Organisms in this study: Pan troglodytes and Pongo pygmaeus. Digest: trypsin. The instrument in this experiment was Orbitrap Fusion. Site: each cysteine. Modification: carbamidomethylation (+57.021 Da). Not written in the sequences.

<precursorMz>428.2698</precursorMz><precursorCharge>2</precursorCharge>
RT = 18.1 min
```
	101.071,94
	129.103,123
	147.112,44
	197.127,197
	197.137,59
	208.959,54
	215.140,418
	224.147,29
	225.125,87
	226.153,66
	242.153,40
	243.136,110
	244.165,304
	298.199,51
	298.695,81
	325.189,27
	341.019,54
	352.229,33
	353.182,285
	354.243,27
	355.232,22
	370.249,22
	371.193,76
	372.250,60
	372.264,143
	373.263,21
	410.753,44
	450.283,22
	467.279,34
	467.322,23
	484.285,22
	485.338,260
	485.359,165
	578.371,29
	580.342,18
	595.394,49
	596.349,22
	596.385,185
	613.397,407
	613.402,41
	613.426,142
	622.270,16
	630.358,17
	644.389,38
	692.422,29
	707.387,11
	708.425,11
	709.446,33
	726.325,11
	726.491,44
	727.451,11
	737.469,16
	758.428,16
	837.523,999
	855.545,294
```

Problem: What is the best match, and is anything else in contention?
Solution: EIQLKPK
Est. probability: 99%
Also possible: none found

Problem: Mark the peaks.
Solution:
y1+: 147.112
y2+: 244.165
y3+: 372.264
y4+: 485.338
y5+: 613.402
y6+: 726.491
b2+: 243.136
b3+: 371.193
b4+: 484.285
y1-H2O+: 129.103
y3-NH3+: 355.232
y5-NH3+: 596.385
y5-NH3++: 298.695
b2-H2O+: 225.125
b3-H2O+: 353.182
a2+: 215.140
Imm-Q: 101.071

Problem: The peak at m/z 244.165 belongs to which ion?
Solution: For m/z 244.165, the assignment is y2+: the last 2 residues (PK), charge 1+.

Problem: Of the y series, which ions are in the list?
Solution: y1, y2, y3, y4, y5 and y6.